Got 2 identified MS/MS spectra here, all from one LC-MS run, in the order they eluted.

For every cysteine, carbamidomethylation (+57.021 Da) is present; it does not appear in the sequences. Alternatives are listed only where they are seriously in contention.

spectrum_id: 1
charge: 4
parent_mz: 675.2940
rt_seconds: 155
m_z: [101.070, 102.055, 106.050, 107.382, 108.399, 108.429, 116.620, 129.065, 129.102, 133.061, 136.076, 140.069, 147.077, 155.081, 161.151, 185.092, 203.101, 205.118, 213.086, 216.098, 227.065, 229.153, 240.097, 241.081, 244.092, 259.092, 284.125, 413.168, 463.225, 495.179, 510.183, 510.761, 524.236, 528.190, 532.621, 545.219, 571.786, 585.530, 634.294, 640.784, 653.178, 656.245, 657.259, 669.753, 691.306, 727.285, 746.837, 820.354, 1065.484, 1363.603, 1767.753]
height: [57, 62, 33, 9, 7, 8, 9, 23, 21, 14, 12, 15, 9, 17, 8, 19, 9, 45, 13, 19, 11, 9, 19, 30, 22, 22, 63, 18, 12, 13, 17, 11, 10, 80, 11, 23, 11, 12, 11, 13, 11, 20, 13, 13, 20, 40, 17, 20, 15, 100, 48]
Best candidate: DPIHKTDEETNTEEQPGEEDQAVS, probability 0.90
Mods: none
Explained intensity: 58%
Measured neutral mass: 2697.147 Da
Annotation: y1 106.050; y2 205.118; b2 213.086; b4 463.225; b9 1065.484; b11(2+) 640.784; b12(2+) 691.306; b14(2+) 820.354; b15 1767.753; b9-H2O(2+) 524.236; b12-H2O 1363.603; b13-H2O(2+) 746.837; a2 185.092; internal-PGE 284.125; internal-PGEE 413.168; internal-PGEED 528.190; internal-PGEEDQ 656.245; imm(Q) 101.070; imm(E) 102.055

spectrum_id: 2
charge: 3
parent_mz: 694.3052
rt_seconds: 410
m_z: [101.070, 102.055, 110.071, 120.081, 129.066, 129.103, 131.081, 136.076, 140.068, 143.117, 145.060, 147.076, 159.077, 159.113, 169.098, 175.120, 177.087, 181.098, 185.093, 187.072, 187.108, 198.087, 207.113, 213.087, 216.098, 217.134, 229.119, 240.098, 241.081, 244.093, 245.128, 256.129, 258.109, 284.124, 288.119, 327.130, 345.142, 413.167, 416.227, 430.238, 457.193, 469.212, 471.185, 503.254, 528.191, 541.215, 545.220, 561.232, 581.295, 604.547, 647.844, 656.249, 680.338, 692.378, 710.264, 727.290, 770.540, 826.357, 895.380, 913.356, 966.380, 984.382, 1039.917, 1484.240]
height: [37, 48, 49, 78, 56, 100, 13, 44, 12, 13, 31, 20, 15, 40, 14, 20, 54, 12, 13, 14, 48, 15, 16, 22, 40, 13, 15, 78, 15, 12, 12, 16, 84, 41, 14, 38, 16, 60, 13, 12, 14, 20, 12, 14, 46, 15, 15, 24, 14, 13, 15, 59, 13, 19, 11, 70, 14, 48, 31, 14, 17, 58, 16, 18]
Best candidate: EQPGEEDQAVSVSFGGTEGSA, probability 0.90
Mods: none
Explained intensity: 43%
Protein's organism: Mus musculus
Measured neutral mass: 2079.894 Da
Annotation: y2 177.087; b2 258.109; b5 541.215; b8 913.356; b9 984.382; y2-H2O 159.077; y3-H2O 216.098; y4-H2O 345.142; b2-H2O 240.098; b2-NH3 241.081; b9-H2O 966.380; a1 102.055; internal-PGE 284.124; internal-GTE 288.119; internal-PGEE 413.167; internal-PGEED 528.191; internal-PGEEDQ 656.249; imm(Q) 101.070; imm(F) 120.081

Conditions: In terms of species, the sample is from Mus musculus. The study asks whether raised plasma GLP-1 and PYY after bariatric surgery come from changes in gut hormone production. Peptides were profiled in stomach, intestinal regions and pancreas of mice after vertical sleeve gastrectomy or sham surgery. Sample conditions: extract: 80% acetonitrile supernatant, HLB solid phase extraction, reduced and alkylated peptides. These peptides were analyzed without prior protease digestion. Acquisition was done on Q Exactive.